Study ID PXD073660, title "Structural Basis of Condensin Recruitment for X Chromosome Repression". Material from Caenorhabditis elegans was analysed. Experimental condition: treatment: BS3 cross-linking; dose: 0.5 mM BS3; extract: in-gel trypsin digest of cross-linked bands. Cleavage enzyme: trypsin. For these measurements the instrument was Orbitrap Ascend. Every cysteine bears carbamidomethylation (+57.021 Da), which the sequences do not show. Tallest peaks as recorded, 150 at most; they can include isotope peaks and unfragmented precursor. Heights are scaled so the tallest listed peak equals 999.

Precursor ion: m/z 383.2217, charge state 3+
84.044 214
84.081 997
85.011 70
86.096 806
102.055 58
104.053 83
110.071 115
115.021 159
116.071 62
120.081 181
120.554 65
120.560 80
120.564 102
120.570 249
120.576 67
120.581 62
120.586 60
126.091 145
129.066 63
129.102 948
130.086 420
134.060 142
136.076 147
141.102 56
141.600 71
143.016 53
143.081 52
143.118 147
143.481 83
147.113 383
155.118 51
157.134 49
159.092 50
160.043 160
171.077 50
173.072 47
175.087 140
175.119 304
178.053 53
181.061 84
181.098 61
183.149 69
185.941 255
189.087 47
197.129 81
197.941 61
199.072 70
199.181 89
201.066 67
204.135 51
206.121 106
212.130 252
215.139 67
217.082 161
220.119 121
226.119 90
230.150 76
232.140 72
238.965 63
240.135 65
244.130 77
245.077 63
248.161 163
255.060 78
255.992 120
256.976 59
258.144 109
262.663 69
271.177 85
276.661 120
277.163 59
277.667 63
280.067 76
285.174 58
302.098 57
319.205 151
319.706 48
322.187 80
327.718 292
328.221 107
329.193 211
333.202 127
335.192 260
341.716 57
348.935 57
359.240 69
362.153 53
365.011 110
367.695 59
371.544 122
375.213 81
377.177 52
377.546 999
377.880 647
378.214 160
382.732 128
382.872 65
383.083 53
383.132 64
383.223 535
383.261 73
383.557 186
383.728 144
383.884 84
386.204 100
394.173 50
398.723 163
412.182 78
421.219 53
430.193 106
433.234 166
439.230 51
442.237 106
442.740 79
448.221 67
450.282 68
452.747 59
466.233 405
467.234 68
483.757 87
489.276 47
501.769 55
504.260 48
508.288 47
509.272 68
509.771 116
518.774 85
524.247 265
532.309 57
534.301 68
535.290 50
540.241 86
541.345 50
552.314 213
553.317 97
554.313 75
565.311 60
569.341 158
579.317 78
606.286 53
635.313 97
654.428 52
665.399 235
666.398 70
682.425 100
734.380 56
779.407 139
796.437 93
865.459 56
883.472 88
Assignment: (+42.01)-KRELIMSTK
Est. probability: 60%
Other possibilities: K(+42.01)RELIMSTK [20%]; something else [20%]
Observed mass: 1146.643 Da
Peak labels, taking the likeliest candidate: E-H2O immonium = 84.04 | K-NH3 immonium = 84.08 | L/I immonium = 86.10 | E immonium = 102.06 | M immonium = 104.05 | y2-NH3++ = 116.07 | y1-H2O = 129.10 | y1-NH3 = 130.09 | a1 = 143.12 | y1 = 147.11 | y3-H2O++ = 159.09 | b3-NH3++ = 220.12 | y2-H2O = 230.15 | y2 = 248.16 | b4-NH3++ = 276.66 | b4-NH3++ 13C = 277.16 | b4++ = 285.17 | b5-NH3++ = 333.20 | y3 = 335.19 | b5++ = 341.72 | p-NH3+++ = 377.55 | p-NH3+++ 13C = 377.88 | p-NH3+++ 13C2 = 378.21 | p+++ = 383.22 | p+++ 13C = 383.56 | b6-NH3++ = 398.72 | b3-NH3 = 439.23 | b7-NH3++ = 442.24 | b7-NH3++ 13C = 442.74 | y4-H2O = 448.22 | y4 = 466.23 | y4 13C = 467.23 | y8++ = 489.28 | a4 = 541.35 | b4-NH3 = 552.31 | b4-NH3 13C = 553.32 | b4 = 569.34 | y5 = 579.32 | a5 = 654.43 | b5-NH3 = 665.40 | b5-NH3 13C = 666.40 | b5 = 682.43 | b6-NH3 = 796.44 | b7-NH3 = 883.47